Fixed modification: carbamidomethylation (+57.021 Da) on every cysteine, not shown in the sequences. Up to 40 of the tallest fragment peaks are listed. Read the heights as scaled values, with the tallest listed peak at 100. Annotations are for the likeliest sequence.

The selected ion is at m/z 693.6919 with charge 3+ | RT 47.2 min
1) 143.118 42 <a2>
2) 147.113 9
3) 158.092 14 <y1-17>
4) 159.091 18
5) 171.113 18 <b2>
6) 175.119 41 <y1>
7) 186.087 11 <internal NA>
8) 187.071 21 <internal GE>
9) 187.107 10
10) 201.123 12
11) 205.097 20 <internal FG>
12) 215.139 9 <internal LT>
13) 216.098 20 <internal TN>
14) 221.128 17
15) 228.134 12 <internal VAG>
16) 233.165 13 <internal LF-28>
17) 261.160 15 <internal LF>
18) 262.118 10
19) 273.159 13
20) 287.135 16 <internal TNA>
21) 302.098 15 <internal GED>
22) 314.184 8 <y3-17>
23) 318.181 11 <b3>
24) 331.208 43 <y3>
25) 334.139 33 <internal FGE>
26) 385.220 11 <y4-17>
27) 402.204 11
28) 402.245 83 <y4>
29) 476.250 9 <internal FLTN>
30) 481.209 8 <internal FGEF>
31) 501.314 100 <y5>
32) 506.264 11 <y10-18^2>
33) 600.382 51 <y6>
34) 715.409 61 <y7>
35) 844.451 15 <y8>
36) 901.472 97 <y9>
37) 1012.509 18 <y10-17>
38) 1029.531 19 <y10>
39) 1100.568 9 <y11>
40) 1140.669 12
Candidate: GLFGEFLTNAQGEDVVAGVR
Match confidence: high, 99%
Mods: none
Mass error: +5.1 ppm
Neutral mass: 2078.054 Da
Residues whose order the peaks leave open: G1-L2, G4-N9, G18-V19

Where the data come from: Digestion was done with trypsin. Fragmentation: HCD; instrument: Q Exactive.